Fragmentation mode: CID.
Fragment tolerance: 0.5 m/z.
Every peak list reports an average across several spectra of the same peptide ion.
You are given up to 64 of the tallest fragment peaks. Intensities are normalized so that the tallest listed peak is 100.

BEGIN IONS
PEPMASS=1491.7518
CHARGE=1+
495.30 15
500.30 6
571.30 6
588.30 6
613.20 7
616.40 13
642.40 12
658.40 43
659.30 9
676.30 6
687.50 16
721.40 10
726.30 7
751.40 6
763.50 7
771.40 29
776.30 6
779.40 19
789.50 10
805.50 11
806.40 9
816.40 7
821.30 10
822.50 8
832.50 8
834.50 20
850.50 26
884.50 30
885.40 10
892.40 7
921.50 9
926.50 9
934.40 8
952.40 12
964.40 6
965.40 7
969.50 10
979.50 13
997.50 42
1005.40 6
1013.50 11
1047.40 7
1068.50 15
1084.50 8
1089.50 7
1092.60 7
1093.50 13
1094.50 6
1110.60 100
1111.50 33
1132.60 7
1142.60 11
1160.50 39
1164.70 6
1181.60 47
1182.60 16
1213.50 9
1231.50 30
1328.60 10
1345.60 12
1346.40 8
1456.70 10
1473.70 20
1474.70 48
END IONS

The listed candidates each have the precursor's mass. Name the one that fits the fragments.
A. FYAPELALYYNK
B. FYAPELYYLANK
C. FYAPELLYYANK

C

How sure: very strong, 99%
Peak labels:
| m/z | ion |
|---|---|
| 495.30 | y4 |
| 658.40 | y5 |
| 659.30 | y5 M+1 |
| 721.40 | b6 |
| 771.40 | y6 |
| 816.40 | b7-H2O |
| 834.50 | b7 |
| 884.50 | y7 |
| 885.40 | y7 M+1 |
| 969.50 | a8 |
| 979.50 | b8-H2O |
| 997.50 | b8 |
| 1013.50 | y8 |
| 1110.60 | y9 |
| 1111.50 | y9 M+1 |
| 1142.60 | b9-H2O |
| 1160.50 | b9 |
| 1181.60 | y10 |
| 1182.60 | y10 M+1 |
| 1213.50 | b10-H2O |
| 1231.50 | b10 |
| 1345.60 | b11 |
| 1346.40 | b11 M+1 |
| 1473.70 | precursor-H2O |
| 1474.70 | precursor-NH3 |